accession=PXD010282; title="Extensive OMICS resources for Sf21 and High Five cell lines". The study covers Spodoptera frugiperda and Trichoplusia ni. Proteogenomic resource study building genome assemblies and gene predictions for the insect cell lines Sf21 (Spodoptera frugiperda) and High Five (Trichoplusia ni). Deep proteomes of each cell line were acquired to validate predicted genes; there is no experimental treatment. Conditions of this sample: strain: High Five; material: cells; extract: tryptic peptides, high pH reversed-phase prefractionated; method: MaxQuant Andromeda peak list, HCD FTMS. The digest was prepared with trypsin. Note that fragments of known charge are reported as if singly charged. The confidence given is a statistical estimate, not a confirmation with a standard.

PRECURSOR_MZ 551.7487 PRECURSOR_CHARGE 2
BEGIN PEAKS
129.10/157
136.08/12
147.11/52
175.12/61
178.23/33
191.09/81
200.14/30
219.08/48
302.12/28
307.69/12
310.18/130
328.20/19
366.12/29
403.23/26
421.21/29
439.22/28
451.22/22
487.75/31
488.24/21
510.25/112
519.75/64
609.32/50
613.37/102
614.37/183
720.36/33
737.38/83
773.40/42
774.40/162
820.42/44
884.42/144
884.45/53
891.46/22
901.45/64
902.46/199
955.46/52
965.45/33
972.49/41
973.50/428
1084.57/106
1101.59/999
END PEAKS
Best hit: M[Oxidation]AM[Oxidation]QVAEYK (almost certain)
Mods: oxidation on M1 and oxidation on M3; Theoretical neutral mass: 1101.4835 Da; Explained intensity: 31%; Cleavages seen: 8 of 8; From protein: Atlastin-like isoform X1 (LOC113501762, A0A7E5WDP5); Species: Trichoplusia ni; Measured neutral mass: 1101.483 Da; Residues the ladder does not order: none
Fragment annotation:
129.10  y1-18
136.08  Y immonium
147.11  y1
191.09  a2
219.08  b2
302.12  b3-64
310.18  y2
366.12  b3
421.21  y3-18
439.22  y3
510.25  y4
519.75  prec-64(2+)
609.32  y5
720.36  y6-17
737.38  y6
820.42  y7-64
884.42  y7
891.46  y8-64
955.46  y8